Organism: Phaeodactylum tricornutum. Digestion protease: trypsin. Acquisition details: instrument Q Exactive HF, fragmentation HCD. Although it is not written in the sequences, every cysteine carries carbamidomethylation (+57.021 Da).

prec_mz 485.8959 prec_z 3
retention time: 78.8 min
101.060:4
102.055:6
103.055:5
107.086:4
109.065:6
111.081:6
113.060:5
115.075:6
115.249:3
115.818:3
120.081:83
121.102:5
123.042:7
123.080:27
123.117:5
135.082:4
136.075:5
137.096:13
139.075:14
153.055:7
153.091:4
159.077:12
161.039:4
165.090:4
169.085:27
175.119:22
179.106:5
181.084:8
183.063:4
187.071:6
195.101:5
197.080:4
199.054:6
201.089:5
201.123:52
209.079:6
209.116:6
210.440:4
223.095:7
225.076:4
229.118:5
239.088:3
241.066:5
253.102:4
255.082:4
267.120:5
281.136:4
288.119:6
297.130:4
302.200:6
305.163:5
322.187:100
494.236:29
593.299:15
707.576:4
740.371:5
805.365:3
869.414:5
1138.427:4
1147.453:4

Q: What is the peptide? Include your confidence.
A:
1. DLTGEAEFVGDFR - firm, 99%

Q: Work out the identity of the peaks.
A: 102.055 -> imm(E), 120.081 -> imm(F), 159.077 -> int TG, 175.119 -> y1, 187.071 -> int GE, 201.123 -> a2, 229.118 -> b2, 288.119 -> int TGE, 305.163 -> y2-NH3, 322.187 -> y2, 494.236 -> y4, 593.299 -> y5, 740.371 -> y6, 869.414 -> y7

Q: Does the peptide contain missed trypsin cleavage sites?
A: Count: 0.

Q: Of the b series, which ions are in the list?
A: b2.

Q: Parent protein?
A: Fucoxanthin-chlorophyll a-c binding protein C, chloroplastic (FCPC, Q08586), residues 135 to 147 (not unique: other genes encoding it, 5).